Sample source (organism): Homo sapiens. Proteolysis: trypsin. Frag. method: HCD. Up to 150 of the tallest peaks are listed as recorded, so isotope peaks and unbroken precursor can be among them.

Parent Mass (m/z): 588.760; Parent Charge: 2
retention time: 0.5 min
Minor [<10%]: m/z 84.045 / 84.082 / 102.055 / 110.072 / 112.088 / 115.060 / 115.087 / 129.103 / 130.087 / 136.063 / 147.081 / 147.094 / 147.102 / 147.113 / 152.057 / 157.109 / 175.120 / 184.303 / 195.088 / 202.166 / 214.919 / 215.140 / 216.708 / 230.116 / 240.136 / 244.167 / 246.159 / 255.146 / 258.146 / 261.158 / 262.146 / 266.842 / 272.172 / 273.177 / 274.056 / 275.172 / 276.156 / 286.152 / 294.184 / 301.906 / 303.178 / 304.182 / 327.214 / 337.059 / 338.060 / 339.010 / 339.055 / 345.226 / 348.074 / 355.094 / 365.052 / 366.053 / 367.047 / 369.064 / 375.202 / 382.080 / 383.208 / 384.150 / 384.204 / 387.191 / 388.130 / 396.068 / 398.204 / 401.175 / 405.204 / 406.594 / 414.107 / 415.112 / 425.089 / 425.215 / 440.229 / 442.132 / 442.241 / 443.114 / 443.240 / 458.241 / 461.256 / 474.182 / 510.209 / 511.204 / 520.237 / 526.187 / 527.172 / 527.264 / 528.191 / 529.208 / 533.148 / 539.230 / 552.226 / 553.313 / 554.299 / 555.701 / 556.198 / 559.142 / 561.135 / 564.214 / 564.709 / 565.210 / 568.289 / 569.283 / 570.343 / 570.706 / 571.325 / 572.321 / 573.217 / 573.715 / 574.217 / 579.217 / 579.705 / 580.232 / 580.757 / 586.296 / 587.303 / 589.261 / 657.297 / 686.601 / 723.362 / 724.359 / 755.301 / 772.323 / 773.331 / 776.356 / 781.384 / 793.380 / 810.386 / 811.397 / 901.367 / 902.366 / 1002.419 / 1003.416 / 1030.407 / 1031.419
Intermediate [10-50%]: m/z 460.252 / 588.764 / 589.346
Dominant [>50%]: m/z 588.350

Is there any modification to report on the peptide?
None.

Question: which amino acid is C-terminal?
Lysine, i.e. K.

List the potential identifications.
- REDQQDEEK (99%)

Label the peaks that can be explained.
| m/z | ion |
|---|---|
| 588.764 | p++ |
| 589.261 | p++ M+1 |
| 147.113 | y1+ |
| 129.103 | y1-H2O+ |
| 772.323 | b6+ |
| 258.146 | y2-H2O+ |
| 84.082 | K-NH3 immonium |
| 901.367 | b7+ |
| 130.087 | y1-NH3+ |
| 276.156 | y2+ |
| 1030.407 | b8+ |
| 102.055 | E immonium |
| 401.175 | b3+ |
| 112.088 | R-NH3 immonium |
| 387.191 | y3-H2O+ |
| 1002.419 | a8+ |
| 773.331 | b6+ M+1 |
| 1031.419 | b8+ M+1 |
| 84.045 | E-H2O immonium |
| 657.297 | b5+ |
| 755.301 | b6-NH3+ |
| 902.366 | b7+ M+1 |
| 286.152 | b2+ |
| 1003.416 | a8+ M+1 |
| 384.150 | b3-NH3+ |